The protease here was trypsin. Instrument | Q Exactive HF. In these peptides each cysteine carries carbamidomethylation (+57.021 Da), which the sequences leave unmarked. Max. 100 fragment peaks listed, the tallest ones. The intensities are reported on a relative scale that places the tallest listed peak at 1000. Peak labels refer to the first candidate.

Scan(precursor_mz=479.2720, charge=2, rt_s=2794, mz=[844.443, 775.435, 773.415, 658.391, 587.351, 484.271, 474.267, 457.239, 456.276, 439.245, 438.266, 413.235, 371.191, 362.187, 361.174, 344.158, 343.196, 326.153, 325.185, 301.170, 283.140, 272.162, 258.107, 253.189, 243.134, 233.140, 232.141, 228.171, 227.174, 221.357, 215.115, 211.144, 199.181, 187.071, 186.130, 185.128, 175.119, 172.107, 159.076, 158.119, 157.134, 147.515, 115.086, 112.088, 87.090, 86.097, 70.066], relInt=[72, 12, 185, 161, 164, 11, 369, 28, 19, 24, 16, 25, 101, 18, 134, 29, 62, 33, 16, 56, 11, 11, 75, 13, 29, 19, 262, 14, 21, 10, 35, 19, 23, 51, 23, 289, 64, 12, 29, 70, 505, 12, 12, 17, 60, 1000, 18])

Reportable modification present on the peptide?
No.

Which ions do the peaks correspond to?
175.119: y1 +R
232.141: y2 +G
474.267: y4 +IE
587.351: y5 +I
658.391: y6 +A
773.415: y7 +D
185.128: b2 +LA
371.191: b4 +DA
484.271: b5 +I
215.115: y2-NH3
344.158: y3-NH3
457.239: y4-NH3
157.134: a2
272.162: a3
343.196: a4
159.076: internal-AD-CO
187.071: internal-AD
199.181: internal-II-CO
227.174: internal-II
243.134: internal-IE
258.107: internal-ADA
86.097: imm L/I
112.088: imm R-NH3
186.130: b2 M+1

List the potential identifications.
{"LADAIIEGR": "confident"}

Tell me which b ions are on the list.
b2, b4 and b5.

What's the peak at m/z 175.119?
It is y1 at m/z 175.119: the last residue (R), charge 1+.

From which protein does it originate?
Small ribosomal subunit protein uS2 (rpsB, Q97N56), residues 217 to 225.

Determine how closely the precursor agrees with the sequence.
Theoretical m/z 479.2718; mass error +0.4 ppm.